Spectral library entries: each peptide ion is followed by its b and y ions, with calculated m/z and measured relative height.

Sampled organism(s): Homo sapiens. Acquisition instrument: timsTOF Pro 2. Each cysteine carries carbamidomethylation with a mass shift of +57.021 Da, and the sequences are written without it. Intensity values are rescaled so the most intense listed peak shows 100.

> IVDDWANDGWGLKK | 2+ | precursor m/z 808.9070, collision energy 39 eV
275.2078, 99 y2; 388.2918, 91 y3; 443.2137, 90 b4; 445.3133, 80 y4; 629.2930, 97 b5
631.3926, 91 y5; 688.4141, 22 y6; 700.3301, 79 b6; 803.4410, 79 y7; 814.3730, 53 b7
917.4839, 30 y8; 929.4000, 100 b8; 986.4214, 64 b9; 988.5211, 58 y9; 1172.5007, 38 b10
1174.6003, 62 y10; 1289.6273, 36 y11; 1342.6062, 36 b12; 1404.6543, 82 y12; 1503.7227, 35 y13

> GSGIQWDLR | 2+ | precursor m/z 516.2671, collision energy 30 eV
288.2030, 100 y2; 315.1663, 38 b4; 403.2299, 28 y3; 589.3093, 93 y4; 717.3679, 76 y5
830.4519, 4 y6; 887.4734, 35 y7

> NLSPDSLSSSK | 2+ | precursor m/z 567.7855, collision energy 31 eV
228.1343, 70 b2; 321.1768, 100 y3; 723.3519, 8 y7; 820.4047, 71 y8; 907.4367, 81 y9
1020.5208, 100 y10